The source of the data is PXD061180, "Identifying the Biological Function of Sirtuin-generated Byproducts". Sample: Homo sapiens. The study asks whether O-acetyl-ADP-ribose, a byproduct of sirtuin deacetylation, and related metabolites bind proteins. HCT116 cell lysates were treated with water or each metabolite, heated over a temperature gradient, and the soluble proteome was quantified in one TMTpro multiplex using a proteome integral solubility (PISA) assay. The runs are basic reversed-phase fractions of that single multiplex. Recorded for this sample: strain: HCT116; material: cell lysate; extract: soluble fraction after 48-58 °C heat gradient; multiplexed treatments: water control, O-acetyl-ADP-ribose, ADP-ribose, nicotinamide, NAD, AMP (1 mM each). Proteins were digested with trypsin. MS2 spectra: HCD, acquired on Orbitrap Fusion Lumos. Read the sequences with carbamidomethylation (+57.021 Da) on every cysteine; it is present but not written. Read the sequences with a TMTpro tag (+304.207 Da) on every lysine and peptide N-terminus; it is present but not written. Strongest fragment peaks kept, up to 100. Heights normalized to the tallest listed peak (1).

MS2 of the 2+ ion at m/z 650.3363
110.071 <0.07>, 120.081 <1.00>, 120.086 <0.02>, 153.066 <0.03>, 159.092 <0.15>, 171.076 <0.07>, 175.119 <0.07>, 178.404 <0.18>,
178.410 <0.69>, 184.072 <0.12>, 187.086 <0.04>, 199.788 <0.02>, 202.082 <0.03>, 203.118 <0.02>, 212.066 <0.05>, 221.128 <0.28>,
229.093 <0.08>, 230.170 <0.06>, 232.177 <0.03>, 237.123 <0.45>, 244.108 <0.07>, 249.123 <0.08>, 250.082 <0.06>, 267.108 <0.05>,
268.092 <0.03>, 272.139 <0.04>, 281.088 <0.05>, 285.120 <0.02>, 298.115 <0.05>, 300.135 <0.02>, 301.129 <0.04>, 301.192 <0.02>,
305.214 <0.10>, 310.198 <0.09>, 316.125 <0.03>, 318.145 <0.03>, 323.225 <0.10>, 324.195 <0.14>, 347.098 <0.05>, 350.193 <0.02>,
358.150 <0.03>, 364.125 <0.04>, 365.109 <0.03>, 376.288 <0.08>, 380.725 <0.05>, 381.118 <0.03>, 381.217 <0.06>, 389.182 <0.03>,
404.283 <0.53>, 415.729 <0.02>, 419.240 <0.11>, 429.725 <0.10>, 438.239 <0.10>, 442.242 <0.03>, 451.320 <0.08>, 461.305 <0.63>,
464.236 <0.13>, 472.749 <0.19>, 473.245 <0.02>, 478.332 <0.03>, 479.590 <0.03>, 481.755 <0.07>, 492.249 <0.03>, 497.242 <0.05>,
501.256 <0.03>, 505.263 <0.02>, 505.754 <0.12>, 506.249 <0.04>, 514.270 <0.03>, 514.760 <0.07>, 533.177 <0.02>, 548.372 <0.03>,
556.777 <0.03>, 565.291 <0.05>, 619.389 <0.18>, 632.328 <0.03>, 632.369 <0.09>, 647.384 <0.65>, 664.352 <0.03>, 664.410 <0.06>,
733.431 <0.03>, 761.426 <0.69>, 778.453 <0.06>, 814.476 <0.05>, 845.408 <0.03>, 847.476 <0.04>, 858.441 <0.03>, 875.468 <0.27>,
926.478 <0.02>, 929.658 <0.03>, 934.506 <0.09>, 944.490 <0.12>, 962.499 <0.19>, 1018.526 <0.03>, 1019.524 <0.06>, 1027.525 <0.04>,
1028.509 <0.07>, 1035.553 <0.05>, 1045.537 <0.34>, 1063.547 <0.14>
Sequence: VGWNNSTFA
Match confidence: confident
Also possible: nothing close
Modified residues: only the fixed ones
Molecular formula: C53[13C]7H87N13[15N]2O17
Calculated monoisotopic mass: 1298.6580 Da
Explained intensity: 60%
Cleavages seen: 7 of 8
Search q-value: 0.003
Protein: Macrophage migration inhibitory factor (MIF, P14174)
Location: 107-115
Species: Homo sapiens
Measured neutral mass: 1298.658 Da
Specificity: one end was not made by the enzyme
Residues whose order the peaks leave open: F8-A9
Fragment annotation: [(120.081, "imm. F"), (159.092, "imm. W"), (184.072, "internal NS-H2O"), (202.082, "internal NS"), (221.128, "internal TF-CO"), (229.093, "internal NN"), (237.123, "y2"), (244.108, "internal GW"), (249.123, "internal TF"), (298.115, "internal NNS-H2O"), (301.129, "internal WN"), (305.214, "tag ion"), (316.125, "internal NNS"), (358.150, "internal GWN"), (376.288, "a1"), (404.283, "b1"), (461.305, "b2"), (619.389, "a3"), (647.384, "b3"), (733.431, "a4"), (761.426, "b4"), (847.476, "a5"), (858.441, "b5-NH3"), (875.468, "b5"), (934.506, "a6"), (944.490, "b6-H2O"), (962.499, "b6"), (1035.553, "a7"), (1045.537, "b7-H2O"), (1063.547, "b7")]